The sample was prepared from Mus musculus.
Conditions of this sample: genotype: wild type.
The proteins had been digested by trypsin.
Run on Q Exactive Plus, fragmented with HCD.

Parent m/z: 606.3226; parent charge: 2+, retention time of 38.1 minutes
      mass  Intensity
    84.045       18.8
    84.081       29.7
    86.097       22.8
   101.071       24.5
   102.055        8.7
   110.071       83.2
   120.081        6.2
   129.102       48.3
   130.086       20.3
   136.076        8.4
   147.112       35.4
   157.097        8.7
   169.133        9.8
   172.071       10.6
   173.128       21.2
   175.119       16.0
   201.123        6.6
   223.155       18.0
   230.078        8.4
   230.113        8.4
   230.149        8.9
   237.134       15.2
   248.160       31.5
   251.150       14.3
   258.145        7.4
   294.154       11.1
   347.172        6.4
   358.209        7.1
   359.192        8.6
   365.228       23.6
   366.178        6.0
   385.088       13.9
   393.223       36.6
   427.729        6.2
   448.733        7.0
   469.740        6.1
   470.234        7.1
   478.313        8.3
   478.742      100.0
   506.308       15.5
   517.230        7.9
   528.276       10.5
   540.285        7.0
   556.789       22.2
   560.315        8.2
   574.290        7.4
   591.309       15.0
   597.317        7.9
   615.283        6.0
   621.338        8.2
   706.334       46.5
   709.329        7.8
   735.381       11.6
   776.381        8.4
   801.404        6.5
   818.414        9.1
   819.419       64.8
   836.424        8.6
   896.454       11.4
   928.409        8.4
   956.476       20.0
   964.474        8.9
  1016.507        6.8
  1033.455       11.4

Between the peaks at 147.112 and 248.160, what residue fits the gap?
Measured gap 101.048 versus residue mass 101.048: a match to threonine (T).

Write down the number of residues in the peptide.
Residues: 11.

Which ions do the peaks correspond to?
Q-NH3 immonium (84.045), K-NH3 immonium (84.081), L/I immonium (86.097), Q immonium (101.071), H immonium (110.071), a2 (129.102), y1-NH3 (130.086), y1 (147.112), b2 (157.097), internal HI-CO (223.155), internal N[Deamidated]N (230.078), internal TQ (230.113), y2-H2O (230.149), internal VH (237.134), y2 (248.160), internal HI (251.150), internal GVH (294.154), y3-H2O (358.209), y3-NH3 (359.192), a4 (365.228), internal HIN[Deamidated] (366.178), b4 (393.223), y8-H2O²⁺ (469.740), y8-NH3²⁺ (470.234), a5 (478.313), y8²⁺ (478.742), b5 (506.308), y9²⁺ (528.276), y10²⁺ (556.789), y5 (591.309), parent-H2O²⁺ (597.317), b6 (621.338), y6 (706.334), b7 (735.381), y7-H2O (801.404), b8-H2O (818.414), y7 (819.419), b8 (836.424), y8 (956.476), b9 (964.474)

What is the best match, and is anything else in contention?
#1 VGVHIN[Deamidated]NTQTK	near certain, 99%